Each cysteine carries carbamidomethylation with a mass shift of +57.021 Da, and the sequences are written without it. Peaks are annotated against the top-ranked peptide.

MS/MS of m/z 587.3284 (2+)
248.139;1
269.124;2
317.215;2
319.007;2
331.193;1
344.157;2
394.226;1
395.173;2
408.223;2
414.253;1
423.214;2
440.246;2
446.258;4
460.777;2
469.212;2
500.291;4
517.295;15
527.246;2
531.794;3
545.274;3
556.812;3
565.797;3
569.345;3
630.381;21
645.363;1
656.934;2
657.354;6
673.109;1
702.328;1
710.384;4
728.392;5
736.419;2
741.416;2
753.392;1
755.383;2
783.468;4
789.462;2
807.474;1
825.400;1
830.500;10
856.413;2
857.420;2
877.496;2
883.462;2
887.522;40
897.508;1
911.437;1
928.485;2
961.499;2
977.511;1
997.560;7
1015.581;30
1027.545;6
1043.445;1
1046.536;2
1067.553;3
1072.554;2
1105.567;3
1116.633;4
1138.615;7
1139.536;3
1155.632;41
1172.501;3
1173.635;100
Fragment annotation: y3 (317.215), y4 (446.258), y5 (517.295), y6 (630.381), y7 (830.500), y8 (887.522), y9 (1015.581), y10 (1116.633), b4 (344.157), b6 (657.354), b7 (728.392), b8 (857.420), b9 (928.485), b10 (1027.545), y9-H2O (997.560), b3-H2O (269.124), b5-NH3 (527.246), b7-H2O (710.384), b9-NH3 (911.437)
Proposed peptide: GTQGK(lac)IAEAVK (prob. 90%)
Chemical formula: C50H88N14O18 | Calculated mass: 1172.6401 Da | Error: +1.8 ppm | Explained intensity: 42% | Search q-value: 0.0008 | Observed mass: 1172.642 Da | Order not shown by the fragments: none

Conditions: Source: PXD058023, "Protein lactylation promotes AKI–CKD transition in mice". Sample from Mus musculus. Sample details: material: kidney. Enzymatic digestion was performed using trypsin. Instrument | timsTOF Pro. The software merged each recognised isotope cluster into one peak at charge 1.